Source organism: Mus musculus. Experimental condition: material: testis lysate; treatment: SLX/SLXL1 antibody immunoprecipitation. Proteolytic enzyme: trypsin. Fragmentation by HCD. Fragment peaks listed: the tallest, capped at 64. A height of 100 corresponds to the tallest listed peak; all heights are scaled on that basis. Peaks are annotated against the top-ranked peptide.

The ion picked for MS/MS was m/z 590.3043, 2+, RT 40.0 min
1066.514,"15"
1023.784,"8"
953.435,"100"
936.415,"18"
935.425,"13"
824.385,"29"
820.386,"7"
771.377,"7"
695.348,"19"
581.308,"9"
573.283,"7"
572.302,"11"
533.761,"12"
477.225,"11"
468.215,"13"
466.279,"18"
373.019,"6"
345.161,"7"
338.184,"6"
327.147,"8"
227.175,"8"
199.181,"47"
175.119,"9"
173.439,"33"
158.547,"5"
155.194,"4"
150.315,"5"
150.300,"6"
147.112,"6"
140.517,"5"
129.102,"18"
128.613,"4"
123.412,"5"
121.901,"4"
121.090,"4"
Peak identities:
  175.119 y1 +R
  338.184 y2 +Y
  466.279 y3 +K
  581.308 y4 +D
  695.348 y5 +N
  824.385 y6 +E
  953.435 y7 +E
  477.225 y7++
  1066.514 y8 +I
  533.761 y8++
  227.175 b2 +LI
  935.425 y7-H2O
  936.415 y7-NH3
  468.215 y7-H2O++
  199.181 a2
Sequence: LIEENDKYR 99%
Modified residues: none; Theoretical neutral mass: 1178.5932 Da; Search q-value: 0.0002; From protein: Cancer-associated gene 1 protein homolog (Cage1, Q5IR70); Position in protein: 758-766; Observed mass: 1178.594 Da; Order not fixed by the main ion series: none